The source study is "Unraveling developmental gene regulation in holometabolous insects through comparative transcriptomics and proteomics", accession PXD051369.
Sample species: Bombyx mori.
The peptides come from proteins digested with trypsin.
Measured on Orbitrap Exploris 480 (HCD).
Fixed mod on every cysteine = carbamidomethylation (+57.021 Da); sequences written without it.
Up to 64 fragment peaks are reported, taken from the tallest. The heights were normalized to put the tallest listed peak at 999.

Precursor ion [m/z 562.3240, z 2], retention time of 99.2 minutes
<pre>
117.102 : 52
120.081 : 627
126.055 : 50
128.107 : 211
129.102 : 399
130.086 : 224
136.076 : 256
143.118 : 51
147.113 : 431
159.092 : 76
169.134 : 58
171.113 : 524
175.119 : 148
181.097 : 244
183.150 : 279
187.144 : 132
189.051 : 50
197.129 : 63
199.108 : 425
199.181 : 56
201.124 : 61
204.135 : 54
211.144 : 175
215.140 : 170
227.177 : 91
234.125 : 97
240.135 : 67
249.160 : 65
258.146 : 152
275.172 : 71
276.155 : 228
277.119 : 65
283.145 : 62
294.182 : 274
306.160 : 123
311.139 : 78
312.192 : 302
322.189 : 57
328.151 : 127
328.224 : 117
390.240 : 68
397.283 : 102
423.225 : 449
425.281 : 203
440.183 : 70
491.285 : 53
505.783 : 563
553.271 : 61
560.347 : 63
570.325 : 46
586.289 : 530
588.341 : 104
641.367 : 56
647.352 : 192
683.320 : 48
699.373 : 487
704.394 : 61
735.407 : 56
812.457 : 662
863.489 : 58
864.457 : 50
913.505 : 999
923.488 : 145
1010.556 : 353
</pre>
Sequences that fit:
- IPTLLYFEK - 99%
Elemental formula: C56H86N10O14
Precursor error: +0.8 ppm
Intensity explained: 82%
Backbone bonds with an ion: 8 of 8
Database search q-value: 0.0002
Precursor neutral mass: 1122.633 Da
Ions assigned: y1 147.11 | y2 276.16 | y3 423.23 | y4 586.29 | y5 699.37 | y6 812.46 | y7 913.51 | y8 1010.56 | y8^2 505.78 | b2 211.14 | b3 312.19 | b4 425.28 | y1-18 129.10 | y1-17 130.09 | y2-18 258.15 | b3-18 294.18 | a2 183.15 | a4 397.28 | internal-PT-28 171.11 | internal-PT-18 181.10 | internal-TL-28 187.14 | internal-TL-18 197.13 | internal-PT 199.11 | internal-LL-28 199.18 | internal-TL 215.14 | internal-LL 227.18 | internal-FE 277.12 | internal-YF-28 283.15 | internal-YF 311.14 | internal-TLL 328.22 | internal-LLY 390.24 | internal-YFE 440.18 | internal-TLLY 491.29 | internal-PTLLY 588.34 | internal-PTLLYF 735.41 | imm F 120.08 | imm Y 136.08